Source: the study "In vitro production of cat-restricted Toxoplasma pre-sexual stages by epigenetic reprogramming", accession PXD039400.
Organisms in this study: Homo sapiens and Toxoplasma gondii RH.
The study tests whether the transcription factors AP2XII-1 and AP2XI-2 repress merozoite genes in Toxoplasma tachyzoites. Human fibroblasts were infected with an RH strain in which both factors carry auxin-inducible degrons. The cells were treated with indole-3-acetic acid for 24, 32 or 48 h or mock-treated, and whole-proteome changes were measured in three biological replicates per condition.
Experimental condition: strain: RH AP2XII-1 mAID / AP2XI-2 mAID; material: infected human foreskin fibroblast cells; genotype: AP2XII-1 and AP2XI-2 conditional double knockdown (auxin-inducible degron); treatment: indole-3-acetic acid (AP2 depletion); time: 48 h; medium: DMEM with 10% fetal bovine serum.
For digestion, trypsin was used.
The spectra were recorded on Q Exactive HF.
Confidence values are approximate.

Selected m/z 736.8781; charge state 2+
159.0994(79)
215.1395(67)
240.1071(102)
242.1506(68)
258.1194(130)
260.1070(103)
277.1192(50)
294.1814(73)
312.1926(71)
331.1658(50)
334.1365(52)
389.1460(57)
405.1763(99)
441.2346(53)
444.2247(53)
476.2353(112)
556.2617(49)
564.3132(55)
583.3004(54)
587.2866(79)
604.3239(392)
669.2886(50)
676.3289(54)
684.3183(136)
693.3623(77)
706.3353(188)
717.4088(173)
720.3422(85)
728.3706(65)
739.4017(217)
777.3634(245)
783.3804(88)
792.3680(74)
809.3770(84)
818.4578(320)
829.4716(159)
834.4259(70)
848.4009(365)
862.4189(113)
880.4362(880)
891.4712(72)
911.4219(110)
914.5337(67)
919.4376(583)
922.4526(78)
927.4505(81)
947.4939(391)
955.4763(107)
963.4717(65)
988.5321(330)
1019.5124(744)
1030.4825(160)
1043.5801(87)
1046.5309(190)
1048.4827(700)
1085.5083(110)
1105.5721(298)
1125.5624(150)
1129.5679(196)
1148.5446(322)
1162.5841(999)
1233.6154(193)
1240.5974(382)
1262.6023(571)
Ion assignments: 476.24 y4, 777.36 y7 +ATE, 848.40 y8 +A, 919.44 y9 +A, 1048.48 y10 +E, 1262.60 y12 +TI, 312.19 b3 +LPT, 294.18 b3-H2O, 728.37 precursor-NH3(2+), 441.23 int. PTIE
Suggested sequence: LPTIEAAATEAEEK
Assignment confidence: 0.99
Also possible: none close
Calculated monoisotopic mass: 1471.7406 Da
Intensity explained: 23%
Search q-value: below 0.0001
Neutral mass: 1471.742 Da
Order not fixed by the main ion series: L1-P2, A8-E10, A11-K14